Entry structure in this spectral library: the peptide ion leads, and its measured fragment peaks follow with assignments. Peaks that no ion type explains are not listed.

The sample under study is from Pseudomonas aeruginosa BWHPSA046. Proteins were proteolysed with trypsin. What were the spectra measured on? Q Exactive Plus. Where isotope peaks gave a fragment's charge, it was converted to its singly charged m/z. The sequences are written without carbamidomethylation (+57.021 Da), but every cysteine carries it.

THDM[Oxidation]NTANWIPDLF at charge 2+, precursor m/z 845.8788
[120.08, 10] = immonium F | [159.09, 31] = immonium W | [166.09, 7] = y(1)
[185.09, 14] = int. PD-CO | [201.12, 8] = int. DL-CO | [213.09, 100] = int. PD
[229.12, 12] = int. DL | [239.12, 5] = b(2) | [279.17, 29] = y(2)
[326.17, 77] = int. IPD | [473.24, 7] = y(4)-H2O | [491.25, 97] = y(4)
[604.34, 6] = y(5) | [716.26, 6] = b(6) | [787.31, 10] = b(7)
[837.36, 5] = prec-NH3++ | [901.34, 27] = b(8) | [1059.44, 14] = a(9)
[1070.41, 6] = b(9)-NH3 | [1087.43, 12] = b(9) | [1136.51, 31] = b(10)-CH4SO
[1172.52, 6] = a(10) | [1183.50, 14] = b(10)-NH3 | [1200.51, 68] = b(10)
Posterior probability: 99%